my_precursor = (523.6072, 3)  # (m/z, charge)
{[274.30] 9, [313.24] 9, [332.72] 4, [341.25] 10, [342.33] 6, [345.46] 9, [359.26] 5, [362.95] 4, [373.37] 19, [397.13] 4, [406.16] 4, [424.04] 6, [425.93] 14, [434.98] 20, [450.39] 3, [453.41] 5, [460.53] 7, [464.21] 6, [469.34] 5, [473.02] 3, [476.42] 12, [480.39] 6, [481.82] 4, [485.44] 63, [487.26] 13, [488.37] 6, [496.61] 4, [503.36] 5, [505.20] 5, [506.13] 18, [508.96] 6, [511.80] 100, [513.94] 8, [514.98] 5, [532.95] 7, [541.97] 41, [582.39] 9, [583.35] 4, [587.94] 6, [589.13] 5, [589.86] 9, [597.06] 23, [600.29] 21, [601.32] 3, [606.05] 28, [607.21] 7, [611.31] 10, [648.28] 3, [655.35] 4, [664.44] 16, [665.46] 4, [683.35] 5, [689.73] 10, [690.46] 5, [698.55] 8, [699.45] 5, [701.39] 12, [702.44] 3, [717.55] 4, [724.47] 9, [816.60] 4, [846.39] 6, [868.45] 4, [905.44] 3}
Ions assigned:
y2+ +VR: 274.30
y3+ +V: 373.37
y6+ +GSF: 664.44
y8+ +GF: 868.45
y8++: 434.98
y9++ +T: 485.44
y10++ +L: 541.97
y11++ +Q: 606.05
b4+: 359.26
b5+ +Q: 487.26
b6+ +L: 600.29
b7+ +T: 701.39
b9+ +GF: 905.44
b10++ +G: 481.82
y4-NH3+: 503.36
y8-H2O++: 425.93
y9-H2O++: 476.42
y11-H2O++: 597.06
b4-H2O+: 341.25
b6-H2O+: 582.39
b7-H2O+: 683.35
b12-H2O++: 589.86
b6+ isotope: 601.32
y6+ isotope: 665.46
b7+ isotope: 702.44
Plausible peptides:
1. GDSVQLTGFGSFVVR [99%]
Modifications: none; Calculated mass: 1567.7995 Da; Error: +0.2 ppm; Bond coverage: 8 of 14; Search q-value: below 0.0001; Order not fixed by the main ion series: G1-V4, G8-F9, S11-F12, V14-R15

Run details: Species listed for the study: Bathymodiolus thermophilus and Bathymodiolus azoricus. Recorded for this sample: material: gill tissue. Peptides were produced with trypsin as the protease. Fragment tolerance: 0.5 m/z.